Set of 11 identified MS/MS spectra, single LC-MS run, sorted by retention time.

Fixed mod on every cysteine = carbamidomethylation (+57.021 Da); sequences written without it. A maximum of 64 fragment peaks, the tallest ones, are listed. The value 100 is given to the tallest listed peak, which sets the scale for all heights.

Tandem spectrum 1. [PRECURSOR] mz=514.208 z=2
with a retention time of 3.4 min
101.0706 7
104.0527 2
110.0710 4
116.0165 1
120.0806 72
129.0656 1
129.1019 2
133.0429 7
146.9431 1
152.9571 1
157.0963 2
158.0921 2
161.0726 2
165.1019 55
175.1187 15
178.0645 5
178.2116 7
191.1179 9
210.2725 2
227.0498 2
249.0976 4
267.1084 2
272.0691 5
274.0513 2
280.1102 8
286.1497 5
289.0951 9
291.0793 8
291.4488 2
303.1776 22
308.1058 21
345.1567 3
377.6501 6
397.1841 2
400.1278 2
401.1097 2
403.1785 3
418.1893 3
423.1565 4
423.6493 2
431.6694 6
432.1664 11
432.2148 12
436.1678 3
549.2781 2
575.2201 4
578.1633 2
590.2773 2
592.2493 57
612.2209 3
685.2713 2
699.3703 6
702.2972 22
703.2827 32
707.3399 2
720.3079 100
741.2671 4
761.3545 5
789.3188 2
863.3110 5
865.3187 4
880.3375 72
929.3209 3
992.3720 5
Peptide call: FCQCEQR (confidence 99%)
Interpreted peaks: 101.0706: imm Q | 120.0806: imm F | 133.0429: imm C(cam) | 158.0921: y1-17 | 175.1187: y1 | 280.1102: a2 | 286.1497: y2-17 | 289.0951: internal-CQ | 303.1776: y2 | 308.1058: b2 | 431.6694: y6-18^2 | 432.2148: y3 | 436.1678: b3 | 575.2201: y4-17 | 592.2493: y4 | 702.2972: y5-18 | 703.2827: y5-17 | 720.3079: y5 | 863.3110: y6-17 | 880.3375: y6

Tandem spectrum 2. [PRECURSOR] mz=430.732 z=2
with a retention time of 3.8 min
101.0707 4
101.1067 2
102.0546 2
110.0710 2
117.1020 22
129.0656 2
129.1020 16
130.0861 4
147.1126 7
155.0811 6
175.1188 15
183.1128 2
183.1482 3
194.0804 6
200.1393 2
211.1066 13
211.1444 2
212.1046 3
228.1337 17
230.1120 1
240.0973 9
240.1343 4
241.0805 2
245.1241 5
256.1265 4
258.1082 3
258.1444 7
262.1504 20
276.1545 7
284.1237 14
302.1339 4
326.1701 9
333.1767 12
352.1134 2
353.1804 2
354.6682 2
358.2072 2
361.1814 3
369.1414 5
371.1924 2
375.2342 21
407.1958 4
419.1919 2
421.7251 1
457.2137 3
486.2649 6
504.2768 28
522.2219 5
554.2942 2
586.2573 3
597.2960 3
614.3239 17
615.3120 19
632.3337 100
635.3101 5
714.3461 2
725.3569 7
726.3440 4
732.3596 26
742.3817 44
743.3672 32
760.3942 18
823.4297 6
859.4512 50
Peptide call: KPIDMEK (confidence 90%)
Interpreted peaks: 101.1067: a1 | 102.0546: imm E | 129.1020: y1-18 | 130.0861: y1-17 | 147.1126: y1 | 258.1444: y2-18 | 276.1545: y2 | 407.1958: y3 | 421.7251: precursor-18^2 | 522.2219: y4 | 635.3101: y5 | 714.3461: b6 | 732.3596: y6

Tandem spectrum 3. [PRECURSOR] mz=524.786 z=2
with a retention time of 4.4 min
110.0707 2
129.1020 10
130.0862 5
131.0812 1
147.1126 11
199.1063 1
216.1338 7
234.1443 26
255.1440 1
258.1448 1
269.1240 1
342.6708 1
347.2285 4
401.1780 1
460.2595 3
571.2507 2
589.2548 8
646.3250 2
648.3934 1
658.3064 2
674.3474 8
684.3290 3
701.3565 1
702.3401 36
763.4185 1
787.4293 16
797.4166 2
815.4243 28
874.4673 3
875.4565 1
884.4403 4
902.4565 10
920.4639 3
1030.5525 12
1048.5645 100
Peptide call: ERDSTLISK (confidence 99%)
Interpreted peaks: 129.1020: y1-18 | 130.0862: y1-17 | 147.1126: y1 | 216.1338: y2-18 | 234.1443: y2 | 269.1240: b2-17 | 342.6708: b6-18^2 | 347.2285: y3 | 401.1780: b3 | 460.2595: y8^2 | 571.2507: b5-18 | 589.2548: b5 | 648.3934: y6 | 674.3474: a6 | 684.3290: b6-18 | 702.3401: b6 | 763.4185: y7 | 787.4293: a7 | 797.4166: b7-18 | 815.4243: b7 | 874.4673: a8 | 884.4403: b8-18 | 902.4565: b8 | 1048.5645: precursor

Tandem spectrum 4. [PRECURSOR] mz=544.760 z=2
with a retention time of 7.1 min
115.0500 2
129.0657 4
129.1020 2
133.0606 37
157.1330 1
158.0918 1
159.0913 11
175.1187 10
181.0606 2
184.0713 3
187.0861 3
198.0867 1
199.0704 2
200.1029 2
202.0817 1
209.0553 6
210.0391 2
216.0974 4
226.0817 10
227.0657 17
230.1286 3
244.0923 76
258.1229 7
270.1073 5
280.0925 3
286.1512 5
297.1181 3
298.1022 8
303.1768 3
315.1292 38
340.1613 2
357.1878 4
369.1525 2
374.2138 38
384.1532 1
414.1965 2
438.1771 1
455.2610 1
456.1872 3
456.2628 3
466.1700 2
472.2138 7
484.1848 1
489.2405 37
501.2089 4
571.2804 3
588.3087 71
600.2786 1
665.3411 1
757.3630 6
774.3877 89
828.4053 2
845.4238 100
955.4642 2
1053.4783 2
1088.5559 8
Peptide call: DQAWVDAQR (confidence 99%)
Interpreted peaks: 158.0918: y1-17 | 159.0913: imm W | 175.1187: y1 | 200.1029: internal-QA | 216.0974: a2 | 226.0817: b2-18 | 227.0657: b2-17 | 230.1286: internal-AW-28 | 244.0923: b2 | 258.1229: internal-AW | 286.1512: y2-17 | 297.1181: b3-18 | 298.1022: b3-17 | 303.1768: y2 | 315.1292: b3 | 357.1878: y3-17 | 374.2138: y3 | 414.1965: internal-VDAQ | 472.2138: y4-17 | 484.1848: b4-17 | 489.2405: y4 | 501.2089: b4 | 571.2804: y5-17 | 588.3087: y5 | 600.2786: b5 | 757.3630: y6-17 | 774.3877: y6 | 828.4053: y7-17 | 845.4238: y7 | 955.4642: y8-18

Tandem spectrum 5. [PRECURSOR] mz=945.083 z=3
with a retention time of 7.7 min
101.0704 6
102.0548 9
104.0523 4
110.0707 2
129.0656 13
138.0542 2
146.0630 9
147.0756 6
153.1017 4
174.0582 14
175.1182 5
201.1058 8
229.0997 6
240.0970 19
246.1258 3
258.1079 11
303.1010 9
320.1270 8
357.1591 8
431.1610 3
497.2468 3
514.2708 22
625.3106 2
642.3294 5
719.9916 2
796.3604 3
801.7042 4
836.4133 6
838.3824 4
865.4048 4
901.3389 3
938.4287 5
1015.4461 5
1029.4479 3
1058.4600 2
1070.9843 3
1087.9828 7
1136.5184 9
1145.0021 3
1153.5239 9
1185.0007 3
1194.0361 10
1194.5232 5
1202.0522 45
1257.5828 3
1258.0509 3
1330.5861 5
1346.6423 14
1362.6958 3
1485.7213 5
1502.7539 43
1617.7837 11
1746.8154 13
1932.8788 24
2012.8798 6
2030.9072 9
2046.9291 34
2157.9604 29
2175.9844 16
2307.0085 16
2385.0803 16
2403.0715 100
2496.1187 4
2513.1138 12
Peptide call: (ac)-MEQPMQNGEEDRPLGGGEGHQPAGNR (confidence 99%)
Interpreted peaks: 101.0704: imm Q | 102.0548: imm E | 104.0523: imm M | 110.0707: imm H | 129.0656: internal-AG | 146.0630: a1 | 174.0582: b1 | 175.1182: y1 | 201.1058: internal-PM-28 | 229.0997: internal-PM | 240.0970: internal-EQ-18 | 258.1079: internal-EQ | 303.1010: b2 | 357.1591: internal-QPM | 431.1610: b3 | 497.2468: y5-17 | 514.2708: y5 | 625.3106: y13^2 | 642.3294: y6 | 836.4133: y8 | 865.4048: y17-17^2 | 901.3389: b7 | 938.4287: y18^2 | 1015.4461: y20-17^2 | 1087.9828: y21^2 | 1136.5184: y12 | 1145.0021: y22-17^2 | 1153.5239: y22^2 | 1202.0522: y23^2 | 1257.5828: y24-17^2 | 1330.5861: y25^2 | 1346.6423: y14 | 1485.7213: y15-17 | 1502.7539: y15 | 1617.7837: y16 | 1746.8154: y17 | 1932.8788: y19 | 2046.9291: y20 | 2157.9604: y21-17 | 2385.0803: y23-18 | 2403.0715: y23 | 2513.1138: y24-18

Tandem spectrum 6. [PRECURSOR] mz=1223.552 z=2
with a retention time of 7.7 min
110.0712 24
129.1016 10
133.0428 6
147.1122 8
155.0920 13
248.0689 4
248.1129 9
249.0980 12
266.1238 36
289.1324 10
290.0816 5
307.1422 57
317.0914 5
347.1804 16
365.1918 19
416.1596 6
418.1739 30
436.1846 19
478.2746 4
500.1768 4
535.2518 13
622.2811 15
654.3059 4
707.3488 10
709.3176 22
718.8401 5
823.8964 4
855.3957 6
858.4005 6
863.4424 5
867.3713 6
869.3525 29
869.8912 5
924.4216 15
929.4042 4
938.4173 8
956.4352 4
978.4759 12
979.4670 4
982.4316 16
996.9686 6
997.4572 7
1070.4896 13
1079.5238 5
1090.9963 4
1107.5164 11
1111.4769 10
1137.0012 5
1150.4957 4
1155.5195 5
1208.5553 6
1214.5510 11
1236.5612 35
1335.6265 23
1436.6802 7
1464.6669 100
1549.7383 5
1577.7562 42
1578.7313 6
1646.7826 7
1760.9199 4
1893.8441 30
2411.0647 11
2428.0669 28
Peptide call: HQVLNDRDEEVELCSSVECK (confidence 99%)
Interpreted peaks: 110.0712: imm H | 129.1016: y1-18 | 133.0428: imm C(cam) | 147.1122: y1 | 248.0689: internal-CS | 248.1129: b2-18 | 249.0980: b2-17 | 266.1238: b2 | 289.1324: y2-18 | 290.0816: internal-EC | 307.1422: y2 | 347.1804: b3-18 | 365.1918: b3 | 418.1739: y3-18 | 436.1846: y3 | 478.2746: b4 | 535.2518: y4 | 622.2811: y5 | 707.3488: b6 | 709.3176: y6 | 863.4424: b7 | 869.3525: y7 | 956.4352: b16^2 | 978.4759: b8 | 982.4316: y8 | 996.9686: b17-18^2 | 997.4572: b17-17^2 | 1070.4896: b18^2 | 1079.5238: a9 | 1090.9963: y18^2 | 1107.5164: b9 | 1111.4769: y9 | 1150.4957: b19^2 | 1208.5553: a10 | 1214.5510: precursor-18^2 | 1236.5612: b10 | 1335.6265: b11 | 1436.6802: a12 | 1464.6669: b12 | 1577.7562: b13 | 1893.8441: b16-18

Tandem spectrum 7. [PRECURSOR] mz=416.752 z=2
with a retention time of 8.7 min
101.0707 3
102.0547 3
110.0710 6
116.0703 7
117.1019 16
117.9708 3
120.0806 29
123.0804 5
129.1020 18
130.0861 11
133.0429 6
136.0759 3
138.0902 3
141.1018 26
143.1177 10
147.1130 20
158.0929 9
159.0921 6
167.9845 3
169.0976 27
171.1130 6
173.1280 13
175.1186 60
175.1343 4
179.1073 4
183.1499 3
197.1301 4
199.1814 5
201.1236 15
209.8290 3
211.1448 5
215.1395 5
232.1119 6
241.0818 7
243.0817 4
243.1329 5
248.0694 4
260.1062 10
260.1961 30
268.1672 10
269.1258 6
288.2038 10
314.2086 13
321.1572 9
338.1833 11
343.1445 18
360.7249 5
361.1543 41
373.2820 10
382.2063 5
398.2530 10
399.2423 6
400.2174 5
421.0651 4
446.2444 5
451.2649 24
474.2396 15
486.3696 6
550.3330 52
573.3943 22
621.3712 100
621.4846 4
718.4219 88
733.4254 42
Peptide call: VCSLILK (confidence 99%)
Interpreted peaks: 129.1020: y1-18 | 130.0861: y1-17 | 133.0429: imm C(cam) | 147.1130: y1 | 232.1119: a2 | 260.1062: b2 | 260.1961: y2 | 373.2820: y3 | 486.3696: y4 | 573.3943: y5 | 733.4254: y6

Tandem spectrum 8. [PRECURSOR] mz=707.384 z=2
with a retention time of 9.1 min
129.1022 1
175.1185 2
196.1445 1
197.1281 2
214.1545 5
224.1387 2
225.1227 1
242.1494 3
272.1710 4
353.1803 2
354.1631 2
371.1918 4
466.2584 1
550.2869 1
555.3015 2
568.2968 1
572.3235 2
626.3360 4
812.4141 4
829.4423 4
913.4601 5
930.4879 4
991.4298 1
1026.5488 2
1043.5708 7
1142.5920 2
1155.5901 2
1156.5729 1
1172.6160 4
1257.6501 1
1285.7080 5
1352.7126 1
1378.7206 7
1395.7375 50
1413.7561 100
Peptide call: QLELTWAGSRPR (confidence 99%)
Interpreted peaks: 175.1185: y1 | 214.1545: a2 | 224.1387: b2-18 | 225.1227: b2-17 | 242.1494: b2 | 272.1710: y2 | 353.1803: b3-18 | 354.1631: b3-17 | 371.1918: b3 | 555.3015: y5-17 | 568.2968: b5-17 | 572.3235: y5 | 626.3360: y6-17 | 812.4141: y7-17 | 829.4423: y7 | 913.4601: y8-17 | 930.4879: y8 | 1026.5488: y9-17 | 1043.5708: y9 | 1142.5920: b10 | 1155.5901: y10-17 | 1172.6160: y10 | 1285.7080: y11 | 1413.7561: precursor

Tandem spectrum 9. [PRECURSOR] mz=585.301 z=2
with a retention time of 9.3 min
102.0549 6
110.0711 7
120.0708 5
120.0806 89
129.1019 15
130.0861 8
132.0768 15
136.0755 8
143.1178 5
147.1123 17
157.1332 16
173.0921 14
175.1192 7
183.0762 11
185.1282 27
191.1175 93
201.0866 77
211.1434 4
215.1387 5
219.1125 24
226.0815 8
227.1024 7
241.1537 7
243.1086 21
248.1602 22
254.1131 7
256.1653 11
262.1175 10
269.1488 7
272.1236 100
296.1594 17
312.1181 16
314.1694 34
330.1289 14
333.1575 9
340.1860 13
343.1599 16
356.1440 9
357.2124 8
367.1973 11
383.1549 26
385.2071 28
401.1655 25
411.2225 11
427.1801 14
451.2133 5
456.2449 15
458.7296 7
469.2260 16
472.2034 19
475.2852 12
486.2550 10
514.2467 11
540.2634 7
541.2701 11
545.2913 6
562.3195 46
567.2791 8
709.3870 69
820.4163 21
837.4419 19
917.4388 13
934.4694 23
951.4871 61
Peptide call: AFNQFSNLTK (confidence 99%)
Interpreted peaks: 120.0806: imm F | 129.1019: y1-18 | 130.0861: y1-17 | 147.1123: y1 | 191.1175: a2 | 215.1387: internal-LT | 219.1125: b2 | 243.1086: internal-NQ | 248.1602: y2 | 262.1175: internal-FN | 333.1575: b3 | 475.2852: y4 | 541.2701: y9-17^2 | 545.2913: y5-17 | 562.3195: y5 | 709.3870: y6 | 820.4163: y7-17 | 837.4419: y7 | 934.4694: y8-17 | 951.4871: y8

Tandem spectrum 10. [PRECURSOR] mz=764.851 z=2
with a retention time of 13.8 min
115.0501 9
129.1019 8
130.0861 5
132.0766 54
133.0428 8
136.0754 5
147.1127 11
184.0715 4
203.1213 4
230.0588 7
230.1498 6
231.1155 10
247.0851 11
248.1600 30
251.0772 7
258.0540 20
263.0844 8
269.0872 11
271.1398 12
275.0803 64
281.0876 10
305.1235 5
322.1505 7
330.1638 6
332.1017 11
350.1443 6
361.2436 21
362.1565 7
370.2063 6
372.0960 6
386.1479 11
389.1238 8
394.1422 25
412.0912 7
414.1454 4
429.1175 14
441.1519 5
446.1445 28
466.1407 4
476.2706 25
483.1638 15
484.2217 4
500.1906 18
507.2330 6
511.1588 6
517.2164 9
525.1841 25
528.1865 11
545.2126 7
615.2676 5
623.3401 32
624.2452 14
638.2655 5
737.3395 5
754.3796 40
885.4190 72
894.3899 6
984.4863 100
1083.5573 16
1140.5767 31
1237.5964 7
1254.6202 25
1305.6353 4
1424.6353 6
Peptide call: NCNGVVMMFDITK (confidence 99%)
Interpreted peaks: 129.1019: y1-18 | 130.0861: y1-17 | 133.0428: imm C(cam) | 147.1127: y1 | 203.1213: internal-VM-28 | 230.1498: y2-18 | 231.1155: internal-VM | 247.0851: a2 | 248.1600: y2 | 258.0540: b2-17 | 271.1398: internal-NGV | 275.0803: b2 | 330.1638: internal-DIT | 332.1017: internal-CNG | 361.2436: y3 | 362.1565: internal-VMM | 370.2063: internal-NGVV | 372.0960: b3-17 | 389.1238: b3 | 394.1422: internal-MFD | 429.1175: b4-17 | 446.1445: b4 | 476.2706: y4 | 517.2164: a5 | 525.1841: internal-MMFD | 528.1865: b5-17 | 545.2126: b5 | 623.3401: y5 | 754.3796: y6 | 885.4190: y7 | 984.4863: y8 | 1083.5573: y9 | 1140.5767: y10 | 1237.5964: y11-17 | 1254.6202: y11

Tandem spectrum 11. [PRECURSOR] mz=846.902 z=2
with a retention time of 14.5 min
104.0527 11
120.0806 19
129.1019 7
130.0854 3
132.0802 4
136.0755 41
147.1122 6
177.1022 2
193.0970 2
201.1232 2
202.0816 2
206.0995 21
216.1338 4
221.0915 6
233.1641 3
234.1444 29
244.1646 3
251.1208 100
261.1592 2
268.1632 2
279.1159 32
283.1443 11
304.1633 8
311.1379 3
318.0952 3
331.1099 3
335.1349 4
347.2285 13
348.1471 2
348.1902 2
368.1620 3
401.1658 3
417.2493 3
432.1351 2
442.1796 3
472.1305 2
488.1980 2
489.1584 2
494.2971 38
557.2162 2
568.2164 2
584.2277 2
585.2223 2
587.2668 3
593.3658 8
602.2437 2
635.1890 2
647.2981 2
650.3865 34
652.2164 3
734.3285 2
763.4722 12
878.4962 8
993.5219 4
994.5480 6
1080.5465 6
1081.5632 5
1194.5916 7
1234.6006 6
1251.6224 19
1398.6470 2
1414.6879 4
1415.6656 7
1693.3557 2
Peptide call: MFYGNSDDIGVFLSK (confidence 99%)
Interpreted peaks: 104.0527: imm M | 120.0806: imm F | 129.1019: y1-18 | 130.0854: y1-17 | 136.0755: imm Y | 147.1122: y1 | 193.0970: internal-YG-28 | 201.1232: internal-LS | 202.0816: internal-NS | 216.1338: y2-18 | 221.0915: internal-YG | 233.1641: internal-FL-28 | 234.1444: y2 | 251.1208: a2 | 261.1592: internal-FL | 279.1159: b2 | 283.1443: internal-FY-28 | 304.1633: internal-GVF | 311.1379: internal-FY | 318.0952: internal-SDD | 335.1349: internal-YGN | 347.2285: y3 | 348.1902: internal-FLS | 368.1620: internal-FYG | 401.1658: internal-DDIG | 417.2493: internal-IGVF | 432.1351: internal-NSDD | 442.1796: b3 | 494.2971: y4 | 593.3658: y5 | 650.3865: y6 | 763.4722: y7 | 878.4962: y8 | 993.5219: y9 | 1080.5465: y10 | 1194.5916: y11 | 1234.6006: y12-17 | 1251.6224: y12 | 1414.6879: y13

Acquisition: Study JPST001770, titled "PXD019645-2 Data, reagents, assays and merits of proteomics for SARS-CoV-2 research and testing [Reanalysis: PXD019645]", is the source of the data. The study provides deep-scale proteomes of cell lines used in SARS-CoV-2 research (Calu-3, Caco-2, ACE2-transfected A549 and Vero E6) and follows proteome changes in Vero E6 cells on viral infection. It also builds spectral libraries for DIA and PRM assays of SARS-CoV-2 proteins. Protein cleavage by trypsin. Measurements were performed with Orbitrap Fusion Lumos as the instrument.